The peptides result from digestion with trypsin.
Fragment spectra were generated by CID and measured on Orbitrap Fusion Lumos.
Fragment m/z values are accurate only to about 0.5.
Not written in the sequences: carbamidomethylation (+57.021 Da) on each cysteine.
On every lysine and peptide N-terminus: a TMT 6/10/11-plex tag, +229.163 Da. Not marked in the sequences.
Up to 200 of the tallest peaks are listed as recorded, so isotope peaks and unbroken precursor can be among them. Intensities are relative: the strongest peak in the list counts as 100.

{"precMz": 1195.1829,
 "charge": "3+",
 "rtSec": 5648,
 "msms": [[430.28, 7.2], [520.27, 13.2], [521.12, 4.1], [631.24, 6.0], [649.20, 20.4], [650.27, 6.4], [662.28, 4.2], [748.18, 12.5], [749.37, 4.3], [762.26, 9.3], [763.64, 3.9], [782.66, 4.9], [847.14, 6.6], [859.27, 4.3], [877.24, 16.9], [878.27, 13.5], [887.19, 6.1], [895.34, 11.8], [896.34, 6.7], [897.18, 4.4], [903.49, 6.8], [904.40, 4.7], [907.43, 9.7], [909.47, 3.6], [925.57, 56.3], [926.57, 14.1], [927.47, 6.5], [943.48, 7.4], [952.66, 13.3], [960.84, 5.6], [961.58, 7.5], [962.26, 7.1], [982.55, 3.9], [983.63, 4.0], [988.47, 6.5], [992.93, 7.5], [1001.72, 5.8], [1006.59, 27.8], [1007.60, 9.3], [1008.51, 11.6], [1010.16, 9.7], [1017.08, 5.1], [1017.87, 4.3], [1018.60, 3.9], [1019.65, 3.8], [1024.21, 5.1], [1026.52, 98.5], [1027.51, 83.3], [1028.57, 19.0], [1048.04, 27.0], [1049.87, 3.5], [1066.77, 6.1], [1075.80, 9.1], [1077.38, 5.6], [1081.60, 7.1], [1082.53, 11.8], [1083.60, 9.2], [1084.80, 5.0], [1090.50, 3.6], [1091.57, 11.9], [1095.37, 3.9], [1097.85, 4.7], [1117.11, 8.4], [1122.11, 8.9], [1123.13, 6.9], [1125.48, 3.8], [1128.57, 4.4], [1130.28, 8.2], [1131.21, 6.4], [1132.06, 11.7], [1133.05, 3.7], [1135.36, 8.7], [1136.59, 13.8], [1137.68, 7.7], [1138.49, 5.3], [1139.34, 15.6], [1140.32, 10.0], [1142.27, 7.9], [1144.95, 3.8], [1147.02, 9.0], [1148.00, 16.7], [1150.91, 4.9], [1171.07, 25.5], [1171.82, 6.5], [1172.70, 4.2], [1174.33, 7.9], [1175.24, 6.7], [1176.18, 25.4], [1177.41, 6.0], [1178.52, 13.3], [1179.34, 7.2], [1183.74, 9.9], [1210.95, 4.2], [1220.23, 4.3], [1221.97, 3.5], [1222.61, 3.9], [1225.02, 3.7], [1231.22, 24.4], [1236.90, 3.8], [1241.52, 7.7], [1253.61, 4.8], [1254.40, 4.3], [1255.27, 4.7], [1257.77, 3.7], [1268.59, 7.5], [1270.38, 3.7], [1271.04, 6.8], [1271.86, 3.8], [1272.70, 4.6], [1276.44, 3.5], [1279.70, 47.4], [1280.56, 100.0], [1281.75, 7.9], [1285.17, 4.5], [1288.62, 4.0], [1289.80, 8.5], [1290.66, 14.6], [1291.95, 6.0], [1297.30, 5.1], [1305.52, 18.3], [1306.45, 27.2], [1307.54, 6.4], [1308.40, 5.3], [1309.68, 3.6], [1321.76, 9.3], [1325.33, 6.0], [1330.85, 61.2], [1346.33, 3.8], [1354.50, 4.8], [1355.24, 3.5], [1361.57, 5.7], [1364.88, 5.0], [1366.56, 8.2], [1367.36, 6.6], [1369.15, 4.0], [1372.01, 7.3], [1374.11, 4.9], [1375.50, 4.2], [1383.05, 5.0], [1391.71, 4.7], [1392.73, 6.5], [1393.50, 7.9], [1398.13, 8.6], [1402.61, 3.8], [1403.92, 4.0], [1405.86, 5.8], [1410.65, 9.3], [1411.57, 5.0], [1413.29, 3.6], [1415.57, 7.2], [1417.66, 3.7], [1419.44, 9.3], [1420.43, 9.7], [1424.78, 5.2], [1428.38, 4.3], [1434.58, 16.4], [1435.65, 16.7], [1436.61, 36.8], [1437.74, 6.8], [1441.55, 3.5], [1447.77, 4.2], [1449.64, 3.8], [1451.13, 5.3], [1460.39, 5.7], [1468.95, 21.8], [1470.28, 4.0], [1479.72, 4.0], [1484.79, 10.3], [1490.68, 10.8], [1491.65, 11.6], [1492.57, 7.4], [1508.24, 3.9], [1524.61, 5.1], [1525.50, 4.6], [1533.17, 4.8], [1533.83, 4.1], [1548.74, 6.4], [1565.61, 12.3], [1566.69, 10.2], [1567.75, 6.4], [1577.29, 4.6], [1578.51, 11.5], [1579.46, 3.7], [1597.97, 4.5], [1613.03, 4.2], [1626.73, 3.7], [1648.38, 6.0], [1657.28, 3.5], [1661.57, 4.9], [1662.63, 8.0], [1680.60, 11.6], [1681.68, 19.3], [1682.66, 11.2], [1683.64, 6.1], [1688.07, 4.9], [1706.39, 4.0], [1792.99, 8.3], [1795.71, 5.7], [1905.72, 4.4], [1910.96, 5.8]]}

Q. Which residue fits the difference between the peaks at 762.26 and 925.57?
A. Subtraction gives 163.31, which matches the residue mass of tyrosine (Y) (163.06).

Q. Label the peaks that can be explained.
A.
b2 430.28
y4 520.27
y4 M+1 521.12
y5 649.20
y5 M+1 650.27
y6 748.18
y6 M+1 749.37
b6 762.26
y7 877.24
b7-H2O 907.43
b7 925.57
b7 M+1 926.57
b16++ 952.66
y8 1006.59
y8 M+1 1007.60
b8-H2O 1008.51
b17++ or y17-H2O++ 1010.16
b8 1026.52
b18++ 1075.80
y9 1135.36
b21-H3PO4++ 1176.18
y21++ 1231.22
y22++ 1279.70
b22-H2O++ 1280.56
b22++ 1289.80
b10 1290.66
y11 1305.52
b11-H3PO4 or y23-NH3++ 1321.76
b12-H3PO4 1392.73
b25-H3PO4++ or b11 1419.44
y12 1434.58
y12 M+1 1435.65
b13-H3PO4 1449.64
b12 1490.68
b12 M+1 1491.65
y13 1565.61
y13 M+1 1566.69
y14 1680.60

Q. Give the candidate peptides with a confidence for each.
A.
  SISGSTYTPS[Phospho]EAGNELDMELGEEEVEEESR	90%
  SISGSTYT[Phospho]PSEAGNELDMELGEEEVEEESR	5%
These differ only in where the modification sits.

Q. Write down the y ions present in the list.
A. y4, y5, y6, y7, y8, y9, y11, y12, y13, y14, y21 and y22.

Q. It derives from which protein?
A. Repressor of RNA polymerase III transcription MAF1 homolog (MAF1, Q9H063), residues 205 to 234.

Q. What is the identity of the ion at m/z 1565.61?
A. The peak at m/z 1565.61 comes from y13, that is, the last 13 residues (MELGEEEVEEESR), charge 1+.